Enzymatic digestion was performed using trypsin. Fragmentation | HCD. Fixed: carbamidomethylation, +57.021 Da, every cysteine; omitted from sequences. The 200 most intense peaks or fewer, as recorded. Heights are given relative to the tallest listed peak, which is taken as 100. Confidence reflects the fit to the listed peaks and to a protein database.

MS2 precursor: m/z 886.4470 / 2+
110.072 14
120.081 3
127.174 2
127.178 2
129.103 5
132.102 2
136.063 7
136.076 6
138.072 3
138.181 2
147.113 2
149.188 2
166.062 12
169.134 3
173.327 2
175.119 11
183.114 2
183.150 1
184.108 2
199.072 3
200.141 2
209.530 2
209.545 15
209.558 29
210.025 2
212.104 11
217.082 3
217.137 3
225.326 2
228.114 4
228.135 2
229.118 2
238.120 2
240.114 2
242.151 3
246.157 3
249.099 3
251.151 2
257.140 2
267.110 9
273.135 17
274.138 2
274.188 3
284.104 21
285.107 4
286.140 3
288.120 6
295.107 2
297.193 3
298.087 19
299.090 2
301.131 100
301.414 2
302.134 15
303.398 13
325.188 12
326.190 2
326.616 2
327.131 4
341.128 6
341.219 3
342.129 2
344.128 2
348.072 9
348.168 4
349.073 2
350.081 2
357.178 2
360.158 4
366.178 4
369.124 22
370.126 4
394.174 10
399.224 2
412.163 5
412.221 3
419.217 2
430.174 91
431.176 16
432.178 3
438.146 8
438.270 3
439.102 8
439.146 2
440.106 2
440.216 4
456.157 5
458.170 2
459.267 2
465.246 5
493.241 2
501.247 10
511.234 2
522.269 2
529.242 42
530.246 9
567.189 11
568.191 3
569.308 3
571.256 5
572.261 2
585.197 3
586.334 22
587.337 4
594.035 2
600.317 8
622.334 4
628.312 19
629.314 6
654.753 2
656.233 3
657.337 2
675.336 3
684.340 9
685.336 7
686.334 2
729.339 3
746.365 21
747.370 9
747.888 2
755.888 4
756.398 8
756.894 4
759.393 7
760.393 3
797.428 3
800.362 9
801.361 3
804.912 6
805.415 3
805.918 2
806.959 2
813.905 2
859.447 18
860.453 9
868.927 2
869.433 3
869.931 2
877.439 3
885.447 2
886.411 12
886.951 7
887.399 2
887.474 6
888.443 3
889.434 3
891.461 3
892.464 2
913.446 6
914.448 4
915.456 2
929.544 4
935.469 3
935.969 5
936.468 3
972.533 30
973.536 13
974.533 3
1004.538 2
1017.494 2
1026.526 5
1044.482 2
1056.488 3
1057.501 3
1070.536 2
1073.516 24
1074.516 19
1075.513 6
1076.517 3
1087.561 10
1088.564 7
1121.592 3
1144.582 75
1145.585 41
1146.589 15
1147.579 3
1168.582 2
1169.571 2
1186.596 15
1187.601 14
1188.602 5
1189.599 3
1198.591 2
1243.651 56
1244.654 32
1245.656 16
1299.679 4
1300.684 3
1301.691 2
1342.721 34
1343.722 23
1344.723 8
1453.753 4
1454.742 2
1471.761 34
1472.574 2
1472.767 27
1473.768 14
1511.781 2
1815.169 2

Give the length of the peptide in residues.
It contains 15 residues.

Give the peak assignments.
175.119 -> y1 +R, 274.188 -> y2 +V, 586.334 -> y5 +PSQ, 746.365 -> y6 +C, 859.447 -> y7 +I, 972.533 -> y8 +I, 1087.561 -> y9 +D, 1144.582 -> y10 +G, 1243.651 -> y11 +V, 622.334 -> y11 2+, 1342.721 -> y12 +V, 1471.761 -> y13 +E, 804.912 -> y14 2+ +H, 301.131 -> b2 +YH, 430.174 -> b3 +E, 529.242 -> b4 +V, 628.312 -> b5 +V, 800.362 -> b7 +GD, 913.446 -> b8 +I, 1026.526 -> b9 +I, 569.308 -> y5-NH3, 729.339 -> y6-NH3, 1070.536 -> y9-NH3, 1453.753 -> y13-H2O, 412.163 -> b3-H2O, 511.234 -> b4-H2O, 273.135 -> a2, 501.247 -> a4, 600.317 -> a5, 885.447 -> a8, 877.439 -> precursor-H2O 2+, 200.141 -> internal QV-CO, 228.135 -> internal QV, 229.118 -> internal EV, 249.099 -> internal HE-H2O, 267.110 -> internal HE, 286.140 -> internal GDI, 348.168 -> internal HEV-H2O, 366.178 -> internal HEV, 399.224 -> internal GDII, 412.221 -> internal PSQV, 465.246 -> internal HEVV, 110.072 -> H immonium, 136.076 -> Y immonium, 274.138 -> a2 iso1, 302.134 -> b2 iso1, 431.176 -> b3 iso1, 432.178 -> b3 iso2, 530.246 -> b4 iso1, 587.337 -> y5 iso1, 629.314 -> b5 iso1, 747.370 -> y6 iso1, 801.361 -> b7 iso1, 805.415 -> y14 2+ iso1, 805.918 -> y14 2+ iso2, 860.453 -> y7 iso1, 914.448 -> b8 iso1, 915.456 -> b8 iso2, 973.536 -> y8 iso1, 974.533 -> y8 iso2, 1088.564 -> y9 iso1, 1145.585 -> y10 iso1, 1146.589 -> y10 iso2, 1244.654 -> y11 iso1, 1245.656 -> y11 iso2, 1343.722 -> y12 iso1, 1344.723 -> y12 iso2, 1472.767 -> y13 iso1, 1473.768 -> y13 iso2

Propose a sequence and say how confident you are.
YHEVVGDIICPSQVR
Confidence in the match: confident, 99%